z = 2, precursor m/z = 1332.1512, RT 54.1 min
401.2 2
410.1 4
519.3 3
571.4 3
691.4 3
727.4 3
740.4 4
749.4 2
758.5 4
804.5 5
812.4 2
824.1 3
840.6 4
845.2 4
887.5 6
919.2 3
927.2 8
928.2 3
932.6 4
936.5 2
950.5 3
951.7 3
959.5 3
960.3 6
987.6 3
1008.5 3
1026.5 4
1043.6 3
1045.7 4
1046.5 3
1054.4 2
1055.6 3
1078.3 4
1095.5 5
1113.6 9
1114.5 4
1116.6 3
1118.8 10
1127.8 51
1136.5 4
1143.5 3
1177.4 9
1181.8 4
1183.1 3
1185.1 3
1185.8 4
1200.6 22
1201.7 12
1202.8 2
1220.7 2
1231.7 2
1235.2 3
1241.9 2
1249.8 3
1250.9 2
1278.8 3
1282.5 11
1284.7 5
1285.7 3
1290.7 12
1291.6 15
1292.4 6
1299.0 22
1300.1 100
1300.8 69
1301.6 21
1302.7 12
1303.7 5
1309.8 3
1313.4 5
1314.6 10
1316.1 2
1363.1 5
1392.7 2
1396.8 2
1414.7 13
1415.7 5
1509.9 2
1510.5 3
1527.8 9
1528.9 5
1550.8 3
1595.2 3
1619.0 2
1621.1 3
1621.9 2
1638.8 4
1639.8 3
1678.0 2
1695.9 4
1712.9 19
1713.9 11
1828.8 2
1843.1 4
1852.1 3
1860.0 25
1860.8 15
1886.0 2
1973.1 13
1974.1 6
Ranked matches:
1. M[Oxidation]YVPALIFGQLLTSSNYDDDEKK (0.99)
Formula: C119H183N27O40S
Theoretical neutral mass: 2662.2836 Da
Precursor error: +1.6 ppm
Share of listed intensity explained: 44%
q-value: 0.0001
Species: Homo sapiens
Measured neutral mass: 2662.288 Da
Order not shown by the fragments: M1-Y2, P4-A5, G9-Q10, N16-Y17, D20-K23
Assignments:
y_4+ 519.3
b_6+ 691.4
y_6+ 749.4
b_7+ 804.5
b_8+ 951.7
y_8+ 1026.5
y_18++ 1043.6
y_9-H2O+ 1095.5
y_9+ 1113.6
y_9+ iso1 1114.5
y_20-H2O++ or b_10-H2O+ 1118.8
y_20++ 1127.8
y_21++ 1177.4
y_10+ 1200.6
y_10+ iso1 1201.7
b_11-H2O+ 1231.7
b_11+ 1249.8
b_11+ iso1 1250.9
y_11-NH3+ 1284.7
y_11-NH3+ iso1 1285.7
y_11+ 1301.6
y_11+ iso1 1302.7
y_12-H2O+ 1396.8
y_12+ 1414.7
y_12+ iso1 1415.7
y_13+ 1527.8
y_13+ iso1 1528.9
b_14+ 1550.8
y_14-NH3+ 1638.8
y_14-NH3+ iso1 1639.8
y_15-NH3+ 1695.9
y_15+ 1712.9
y_15+ iso1 1713.9
y_16+ 1860.0
y_16+ iso1 1860.8
y_17+ 1973.1
y_17+ iso1 1974.1

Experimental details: The sample analysed here came from Homo sapiens. CARPID: dCasRx-guided biotin ligase labelling of lncRNA-proximal proteins in HEK293T cells, streptavidin enrichment of biotinylated proteins, digestion and quantitative LC-MS/MS. Sample conditions: strain: HEK293T; material: cells; treatment: bait: MALAT1-targeting guide RNA; method: CARPID proximity labelling, LC-MS/MS. The peptides result from digestion with trypsin. Expect fragment mass errors of up to 0.5 m/z.